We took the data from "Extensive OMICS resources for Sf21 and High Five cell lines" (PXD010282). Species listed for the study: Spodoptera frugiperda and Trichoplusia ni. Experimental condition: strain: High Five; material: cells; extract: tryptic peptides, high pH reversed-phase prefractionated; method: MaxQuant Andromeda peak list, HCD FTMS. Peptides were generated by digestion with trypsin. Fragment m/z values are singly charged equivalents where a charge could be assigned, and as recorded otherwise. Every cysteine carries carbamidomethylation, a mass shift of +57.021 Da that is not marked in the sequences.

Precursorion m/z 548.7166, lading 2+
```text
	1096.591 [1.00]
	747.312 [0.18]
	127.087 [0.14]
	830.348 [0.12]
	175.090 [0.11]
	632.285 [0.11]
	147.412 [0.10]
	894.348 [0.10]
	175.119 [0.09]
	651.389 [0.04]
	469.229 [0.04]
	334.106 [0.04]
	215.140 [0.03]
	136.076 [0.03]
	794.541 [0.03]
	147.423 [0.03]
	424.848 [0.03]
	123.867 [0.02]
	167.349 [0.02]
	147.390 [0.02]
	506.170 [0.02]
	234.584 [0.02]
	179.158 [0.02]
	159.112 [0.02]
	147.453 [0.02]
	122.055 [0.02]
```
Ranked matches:
1. AMM[Oxidation]DYMYR (confident, 99%)
Mods: oxidation on M3 | Molecular formula: C46H69N11O14S3 | Precursor error: -0.1 ppm | Backbone bonds with an ion: 4 of 7 | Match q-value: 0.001 | Precursor neutral mass: 1095.419 Da
Peaks accounted for: immonium Y 136.08; a2 175.09; y1 175.12; y4 632.29; y5 747.31; y6-CH4SO 830.35; y6 894.35